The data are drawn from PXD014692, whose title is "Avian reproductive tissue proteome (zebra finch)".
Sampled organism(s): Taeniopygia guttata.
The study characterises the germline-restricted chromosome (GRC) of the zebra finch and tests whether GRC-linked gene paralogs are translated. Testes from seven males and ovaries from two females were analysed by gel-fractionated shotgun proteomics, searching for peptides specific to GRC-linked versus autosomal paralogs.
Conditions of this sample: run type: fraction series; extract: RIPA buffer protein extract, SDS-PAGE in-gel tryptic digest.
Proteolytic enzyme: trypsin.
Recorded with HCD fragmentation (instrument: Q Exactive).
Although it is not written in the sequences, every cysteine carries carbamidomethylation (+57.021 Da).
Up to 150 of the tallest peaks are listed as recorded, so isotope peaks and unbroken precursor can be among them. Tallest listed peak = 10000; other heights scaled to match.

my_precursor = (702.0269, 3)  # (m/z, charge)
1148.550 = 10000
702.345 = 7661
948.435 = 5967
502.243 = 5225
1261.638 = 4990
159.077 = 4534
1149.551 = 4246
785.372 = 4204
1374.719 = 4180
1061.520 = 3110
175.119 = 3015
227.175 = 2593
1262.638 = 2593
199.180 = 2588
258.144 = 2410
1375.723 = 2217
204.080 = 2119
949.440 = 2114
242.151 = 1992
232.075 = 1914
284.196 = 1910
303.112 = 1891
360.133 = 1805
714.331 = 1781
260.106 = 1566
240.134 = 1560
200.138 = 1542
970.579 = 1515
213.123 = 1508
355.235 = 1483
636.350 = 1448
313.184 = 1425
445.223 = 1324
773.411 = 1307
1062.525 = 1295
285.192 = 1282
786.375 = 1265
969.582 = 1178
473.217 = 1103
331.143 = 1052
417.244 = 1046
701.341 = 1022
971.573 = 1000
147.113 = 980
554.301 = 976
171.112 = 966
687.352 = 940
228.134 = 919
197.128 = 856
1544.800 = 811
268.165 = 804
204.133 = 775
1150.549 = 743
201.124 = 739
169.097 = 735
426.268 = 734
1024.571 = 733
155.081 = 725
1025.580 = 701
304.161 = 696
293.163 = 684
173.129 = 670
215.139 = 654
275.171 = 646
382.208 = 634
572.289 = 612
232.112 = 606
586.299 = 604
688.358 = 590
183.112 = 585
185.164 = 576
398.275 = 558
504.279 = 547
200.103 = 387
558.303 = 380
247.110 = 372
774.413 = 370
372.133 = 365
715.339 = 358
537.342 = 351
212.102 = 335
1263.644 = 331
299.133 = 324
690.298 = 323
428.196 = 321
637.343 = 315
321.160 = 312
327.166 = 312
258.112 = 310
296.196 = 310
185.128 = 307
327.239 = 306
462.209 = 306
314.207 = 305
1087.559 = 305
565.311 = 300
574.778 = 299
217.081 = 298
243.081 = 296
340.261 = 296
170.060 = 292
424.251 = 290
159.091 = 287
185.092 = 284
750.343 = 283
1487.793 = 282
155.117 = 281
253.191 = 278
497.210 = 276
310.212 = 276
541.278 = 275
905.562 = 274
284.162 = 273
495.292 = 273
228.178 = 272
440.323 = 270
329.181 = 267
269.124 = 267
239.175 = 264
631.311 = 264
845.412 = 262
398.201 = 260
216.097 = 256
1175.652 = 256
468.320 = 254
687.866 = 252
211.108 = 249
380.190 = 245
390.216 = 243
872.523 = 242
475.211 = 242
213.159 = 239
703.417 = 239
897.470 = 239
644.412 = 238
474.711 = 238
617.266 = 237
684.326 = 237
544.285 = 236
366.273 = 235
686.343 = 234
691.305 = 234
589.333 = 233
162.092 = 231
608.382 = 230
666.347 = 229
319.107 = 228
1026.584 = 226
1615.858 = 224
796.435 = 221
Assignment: SAVCAAGILLSLYACHLER
Confidence in the match: almost certain
Chemical formula: C91H150N26O27S2
Matched intensity: 60%
Cleavages seen: 15 of 18
Taxon: Taeniopygia guttata
Observed mass: 2103.059 Da
Ions assigned:
1148.550	y9
948.435	y7
1261.638	y10
159.077	b2
1149.551	y9 M+1
785.372	y6
1374.719	y11
1061.520	y8
175.119	y1
227.175	internal-IL
1262.638	y10 M+1
199.180	internal-IL-CO
258.144	b3
1375.723	y11 M+1
204.080	internal-CA-CO
949.440	y7 M+1
242.151	internal-AGI
232.075	internal-CA
284.196	internal-GIL
303.112	internal-CAA
360.133	internal-CAAG
714.331	y5
260.106	internal-VC
240.134	b3-H2O
355.235	internal-AGIL
313.184	internal-AAGI
1062.525	y8 M+1
786.375	y6 M+1
331.143	internal-AVC
417.244	y3
554.301	y4
171.112	internal-AV
1150.549	y9 M+2
201.124	internal-LS
304.161	y2
173.129	internal-LS-CO
232.112	internal-VC-CO
183.112	internal-LS-H2O
200.103	internal-AAG
715.339	y5 M+1
1263.644	y10 M+2
296.196	internal-LLS-H2O
314.207	internal-LLS
574.778	y9++
340.261	internal-ILL
1487.793	y12
228.178	internal-IL M+1
687.866	y11++
380.190	internal-HLE
617.266	b7
1615.858	y14